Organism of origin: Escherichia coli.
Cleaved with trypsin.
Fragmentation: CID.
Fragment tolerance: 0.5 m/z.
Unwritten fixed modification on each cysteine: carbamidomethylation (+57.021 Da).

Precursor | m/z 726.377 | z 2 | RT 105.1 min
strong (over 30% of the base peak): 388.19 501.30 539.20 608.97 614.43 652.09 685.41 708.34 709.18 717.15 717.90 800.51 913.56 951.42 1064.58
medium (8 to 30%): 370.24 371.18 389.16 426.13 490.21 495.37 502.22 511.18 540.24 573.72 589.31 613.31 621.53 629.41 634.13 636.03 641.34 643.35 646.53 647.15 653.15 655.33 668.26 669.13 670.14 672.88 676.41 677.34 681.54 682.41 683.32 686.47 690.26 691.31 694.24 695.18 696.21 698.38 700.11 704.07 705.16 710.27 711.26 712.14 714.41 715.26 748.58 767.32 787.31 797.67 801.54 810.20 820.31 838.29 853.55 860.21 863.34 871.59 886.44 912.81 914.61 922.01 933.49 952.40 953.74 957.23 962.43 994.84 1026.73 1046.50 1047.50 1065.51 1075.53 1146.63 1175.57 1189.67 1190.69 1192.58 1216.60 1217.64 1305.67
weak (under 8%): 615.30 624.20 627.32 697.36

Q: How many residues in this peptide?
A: 12 residues long.

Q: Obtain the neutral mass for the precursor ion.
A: Neutral mass: 1450.739 Da; formula: (m/z − 1.00728) × 2.

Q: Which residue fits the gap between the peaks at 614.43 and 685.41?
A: The gap comes to 70.98. The residue that fits is alanine (A), residue mass 71.04.

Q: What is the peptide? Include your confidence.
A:
#1 DM(+15.99)M(+31.99)LLDALIQLK, 0.90

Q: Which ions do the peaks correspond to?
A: 388.19 y3 | 501.30 y4 | 614.43 y5 | 685.41 y6 | 800.51 y7 | 913.56 y8 | 1026.73 y9 | 1189.67 y10 | 426.13 b3 | 539.20 b4 | 767.32 b6 | 838.29 b7 | 951.42 b8 | 1064.58 b9 | 1192.58 b10 | 1305.67 b11 | 370.24 y3-H2O | 820.31 b7-H2O | 1046.50 b9-H2O | 1175.57 b10-NH3 | 511.18 a4 | 624.20 a5 | 717.15 prec-H2O^2+ | 389.16 y3 M+1 | 502.22 y4 M+1 | 540.24 b4 M+1 | 615.30 y5 M+1 | 686.47 y6 M+1 | 801.54 y7 M+1 | 914.61 y8 M+1 | 952.40 b8 M+1 | 1047.50 b9-H2O M+1 | 1065.51 b9 M+1 | 1190.69 y10 M+1

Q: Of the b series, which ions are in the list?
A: b3, b4, b6, b7, b8, b9, b10 and b11.

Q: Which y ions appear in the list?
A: y3, y4, y5, y6, y7, y8, y9 and y10.